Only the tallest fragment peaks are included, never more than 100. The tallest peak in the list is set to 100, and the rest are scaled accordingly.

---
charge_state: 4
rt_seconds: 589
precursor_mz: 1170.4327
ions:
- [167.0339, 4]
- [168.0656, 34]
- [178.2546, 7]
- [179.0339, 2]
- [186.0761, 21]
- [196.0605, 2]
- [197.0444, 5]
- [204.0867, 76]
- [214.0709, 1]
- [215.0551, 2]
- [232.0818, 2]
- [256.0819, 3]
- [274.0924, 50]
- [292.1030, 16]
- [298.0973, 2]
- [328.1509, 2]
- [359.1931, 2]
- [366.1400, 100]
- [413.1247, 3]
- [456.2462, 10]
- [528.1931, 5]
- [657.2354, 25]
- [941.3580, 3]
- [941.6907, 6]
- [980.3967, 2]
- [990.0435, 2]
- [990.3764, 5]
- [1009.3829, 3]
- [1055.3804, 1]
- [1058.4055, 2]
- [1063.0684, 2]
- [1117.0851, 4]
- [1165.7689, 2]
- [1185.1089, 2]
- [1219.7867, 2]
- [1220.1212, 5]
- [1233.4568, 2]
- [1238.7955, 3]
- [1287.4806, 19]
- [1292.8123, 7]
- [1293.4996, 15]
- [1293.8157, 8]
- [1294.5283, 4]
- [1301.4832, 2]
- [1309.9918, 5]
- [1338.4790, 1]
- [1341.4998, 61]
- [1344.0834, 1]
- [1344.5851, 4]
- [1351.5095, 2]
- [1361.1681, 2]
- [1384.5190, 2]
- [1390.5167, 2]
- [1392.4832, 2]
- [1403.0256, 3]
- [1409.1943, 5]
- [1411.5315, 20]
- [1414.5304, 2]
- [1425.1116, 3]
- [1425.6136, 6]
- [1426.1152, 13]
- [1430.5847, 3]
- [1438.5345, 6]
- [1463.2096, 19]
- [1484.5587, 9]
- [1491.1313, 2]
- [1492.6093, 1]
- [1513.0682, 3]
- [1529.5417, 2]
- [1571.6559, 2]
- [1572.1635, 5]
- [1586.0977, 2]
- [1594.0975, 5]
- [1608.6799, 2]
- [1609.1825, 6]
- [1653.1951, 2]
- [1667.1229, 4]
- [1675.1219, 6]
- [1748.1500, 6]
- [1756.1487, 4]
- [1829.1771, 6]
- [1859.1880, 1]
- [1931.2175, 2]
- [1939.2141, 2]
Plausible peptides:
#1 HC[+57.0215]DGN[+2059.7349]VSSC[+57.0215]GDHPSEGC[+57.0215]FC[+57.0215]PPDK (fairly confident)
Calculated mass: 4677.7028 Da
Explained intensity: 60%
Bond coverage: 6 of 22
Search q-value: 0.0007
Source protein: von Willebrand factor (VWF, P04275)
Taxon: Homo sapiens
Order not shown by the fragments: H1-C2, G4-D11, H12-E15, G16-C19, P21-K23
Fragment annotation: 366.1400 = HexHexNAc; 204.0867 = HexNAc; 274.0924 = NeuAc-H2O; 168.0656 = HexNAc-2H2O; 657.2354 = HexHexNAcNeuAc; 186.0761 = HexNAc-H2O; 1411.5315 = Y1++; 292.1030 = NeuAc; 456.2462 = y4; 1484.5587 = Y1+Fuc++; 941.6907 = Y1+++ isotope; 1675.1219 = Y4++; 1594.0975 = Y3++; 528.1931 = Hex2HexNAc; 990.3764 = Y1+Fuc+++ isotope; 1309.9918 = Y0++; 1756.1487 = Y5++; 1117.0851 = Y4+++; 1430.5847 = y12; 941.3580 = Y1+++; 1513.0682 = Y2++; 413.1247 = b3; 990.0435 = Y1+Fuc+++; 298.0973 = b2; 1586.0977 = Y2+Fuc++; 980.3967 = y8; 359.1931 = y3; 1063.0684 = Y3+++

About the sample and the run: The biological source of the sample is Homo sapiens. The sample was digested using trypsin. Instrument and fragmentation method: Orbitrap Fusion Lumos, HCD.